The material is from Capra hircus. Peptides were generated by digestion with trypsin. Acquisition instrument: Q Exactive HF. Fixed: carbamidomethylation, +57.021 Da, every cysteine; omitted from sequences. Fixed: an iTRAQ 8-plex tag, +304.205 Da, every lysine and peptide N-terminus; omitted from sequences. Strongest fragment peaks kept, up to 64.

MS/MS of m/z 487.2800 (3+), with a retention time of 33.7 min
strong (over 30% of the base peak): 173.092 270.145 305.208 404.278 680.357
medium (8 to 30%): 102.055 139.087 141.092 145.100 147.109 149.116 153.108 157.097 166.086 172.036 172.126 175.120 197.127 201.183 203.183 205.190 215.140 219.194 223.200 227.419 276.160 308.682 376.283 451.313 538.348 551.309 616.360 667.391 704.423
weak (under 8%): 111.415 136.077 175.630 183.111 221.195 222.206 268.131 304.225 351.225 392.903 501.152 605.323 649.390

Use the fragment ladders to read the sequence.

For the precursor at m/z 487.2800 in charge state 3+, the neutral mass is 1458.818 Da.

In the y series, reading runs from the C-terminus and begins at water plus a proton (19.018):
y1 451.313: +432.295 = K(+304.21)
y2 538.348: +87.035 = S
y3 667.391: +129.043 = E
From: last y ion; to: whole peptide (MH+); difference: 792.43 = a gap, not read here

Take a proton (1.007) as the start and read the b series from the N-terminus:
b1 404.278: +403.271 = V with the terminal +304.21
b2 551.309: +147.031 = M(+15.99)
b3 680.357: +129.048 = E

Across the two ladders, b 680.357 to the complement of y 667.391: 113.08 = L/I

Peptide matched to the spectrum: VM[Oxidation]ELESK, computed mass 1458.821 Da. The mass differences alone cannot distinguish L from I.

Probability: 99%
Ion assignments:
451.313  y1
538.348  y2
667.391  y3
404.278  b1
551.309  b2
680.357  b3
649.390  y3-H2O
616.360  b3-CH4SO
376.283  a1
102.055  imm E